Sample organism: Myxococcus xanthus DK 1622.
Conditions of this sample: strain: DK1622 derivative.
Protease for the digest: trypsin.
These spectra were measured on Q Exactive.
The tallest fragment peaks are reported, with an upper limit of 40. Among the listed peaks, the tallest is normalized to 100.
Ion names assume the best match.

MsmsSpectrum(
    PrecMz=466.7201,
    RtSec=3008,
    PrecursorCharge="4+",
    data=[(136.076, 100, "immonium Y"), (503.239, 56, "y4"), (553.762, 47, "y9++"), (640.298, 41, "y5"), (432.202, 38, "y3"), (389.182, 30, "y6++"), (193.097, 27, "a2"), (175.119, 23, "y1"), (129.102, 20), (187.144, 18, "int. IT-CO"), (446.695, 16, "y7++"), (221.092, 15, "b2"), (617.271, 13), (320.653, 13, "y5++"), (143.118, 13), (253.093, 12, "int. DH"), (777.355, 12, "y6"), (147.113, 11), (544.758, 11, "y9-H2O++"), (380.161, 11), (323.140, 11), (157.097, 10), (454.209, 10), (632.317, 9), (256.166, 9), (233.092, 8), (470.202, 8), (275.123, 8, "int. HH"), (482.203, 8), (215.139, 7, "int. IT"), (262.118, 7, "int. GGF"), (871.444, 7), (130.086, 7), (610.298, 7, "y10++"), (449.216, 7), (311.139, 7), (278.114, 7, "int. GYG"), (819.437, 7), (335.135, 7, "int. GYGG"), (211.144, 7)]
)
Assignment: YGYGGFITLDHHAPC(+57.02)R
Assignment confidence: 0.99
Other contenders: n/a
Chemical formula: C84H118N24O23S | Explained intensity: 73% | Backbone bonds with an ion: 9 of 15 | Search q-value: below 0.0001 | Residues the ladder does not order: Y1-G2, Y3-F6, T8-L9, P14-C15